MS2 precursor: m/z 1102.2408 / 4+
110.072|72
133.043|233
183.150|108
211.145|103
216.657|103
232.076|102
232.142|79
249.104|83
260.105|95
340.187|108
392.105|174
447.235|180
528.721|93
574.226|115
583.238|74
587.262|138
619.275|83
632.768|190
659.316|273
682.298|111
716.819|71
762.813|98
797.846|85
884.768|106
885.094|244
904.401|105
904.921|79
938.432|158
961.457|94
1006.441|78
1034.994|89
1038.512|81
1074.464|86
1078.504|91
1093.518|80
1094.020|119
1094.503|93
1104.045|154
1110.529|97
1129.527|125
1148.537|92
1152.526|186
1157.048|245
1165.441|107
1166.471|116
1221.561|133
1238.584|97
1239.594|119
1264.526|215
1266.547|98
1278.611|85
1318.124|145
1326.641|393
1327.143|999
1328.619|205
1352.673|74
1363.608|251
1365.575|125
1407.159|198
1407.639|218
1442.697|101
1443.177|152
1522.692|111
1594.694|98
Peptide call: AYHPQC(+57.02)FTC(+57.02)VVC(+57.02)AC(+57.02)PLEGTSFIVDQANQPHC(+57.02)VPDYHK - probable
Calculated mass: 4404.9272 Da
Mass error: +1.6 ppm
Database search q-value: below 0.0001
Protein match: Zyxin (Zyx, Q62523)
Protein positions: 454-490
Neutral mass: 4404.934 Da
Fragment ions: 1327.14 [y23^2 M+1] | 1326.64 [y23^2] | 659.32 [y5] | 1363.61 [b11] | 1157.05 [y20^2] | 133.04 [imm C(cam)] | 1264.53 [b10] | 632.77 [b10^2] | 1152.53 [y9] | 447.24 [y3] | 392.11 [int. C(+57.02)AC(+57.02)] | 1318.12 [y23-NH3^2] | 1221.56 [y21^2] | 574.23 [b9-H2O^2] | 682.30 [b11^2] | 340.19 [int. PLE] | 1165.44 [b9] | 884.77 [y23^3] | 904.40 [y15^2] | 1148.54 [y20-NH3^2] | 797.85 [b13^2] | 583.24 [b9^2] | 110.07 [imm H]

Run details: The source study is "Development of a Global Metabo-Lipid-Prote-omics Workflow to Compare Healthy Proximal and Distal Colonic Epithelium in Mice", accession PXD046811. organism=Mus musculus. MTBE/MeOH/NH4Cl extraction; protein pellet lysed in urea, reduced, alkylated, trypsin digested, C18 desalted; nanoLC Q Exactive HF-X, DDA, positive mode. The proteins were cleaved with trypsin. Instrument and fragmentation method: Q Exactive HF-X, HCD.